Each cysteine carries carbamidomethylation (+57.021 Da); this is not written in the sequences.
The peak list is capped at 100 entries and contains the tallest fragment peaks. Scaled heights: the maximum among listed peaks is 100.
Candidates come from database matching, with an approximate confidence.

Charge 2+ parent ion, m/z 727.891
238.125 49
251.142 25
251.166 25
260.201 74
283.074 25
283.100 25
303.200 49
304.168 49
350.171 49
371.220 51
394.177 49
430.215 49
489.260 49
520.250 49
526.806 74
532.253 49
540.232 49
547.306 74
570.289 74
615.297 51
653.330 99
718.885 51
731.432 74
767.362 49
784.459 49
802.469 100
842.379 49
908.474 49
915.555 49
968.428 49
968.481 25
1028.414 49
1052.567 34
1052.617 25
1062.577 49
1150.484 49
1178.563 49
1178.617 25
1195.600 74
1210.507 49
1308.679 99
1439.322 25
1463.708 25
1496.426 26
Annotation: 260.20 is y2 +LK | 547.31 is y5 +SAE | 731.43 is y7 +LA | 802.47 is y8 +A | 915.56 is y9 +L | 1052.62 is y10 +H | 526.81 is y10++ | 540.23 is b5 | 653.33 is b6 +L | 908.47 is b9 +ALA | 1195.60 is b12 +SAE | 1308.68 is b13 +L | 784.46 is y8-H2O | 489.26 is b10-H2O++ | 718.89 is parent-H2O++
Ranked matches:
* ATTEHLALASAELK - 90%
Mods: none | Molecular formula: C63H107N17O22 | Calculated monoisotopic mass: 1453.7777 Da | Backbone bonds with an ion: 7 of 13 | Precursor neutral mass: 1453.767 Da | Order not shown by the fragments: A1-E4, L8-A9, S10-E12

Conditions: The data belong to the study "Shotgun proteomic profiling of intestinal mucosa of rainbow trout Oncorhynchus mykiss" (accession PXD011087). Taxon: Oncorhynchus mykiss. Rainbow trout were bath-exposed to Yersinia ruckeri biotype 1 (CSF007-82) or biotype 2 (A7959-11), or mock-exposed to sterile broth, and the posterior intestinal mucosa was sampled to profile proteome changes. Pools of three fish form three biological replicates per group; these runs are the information-dependent acquisition runs at 3 days post exposure. Experimental condition: material: posterior intestinal mucosa; treatment: Yersinia ruckeri biotype 2 (A7959-11) bath exposure; time: 3 days post exposure; extract: FASP tryptic digest. The protein sample was treated with trypsin for digestion. Run on TripleTOF 5600.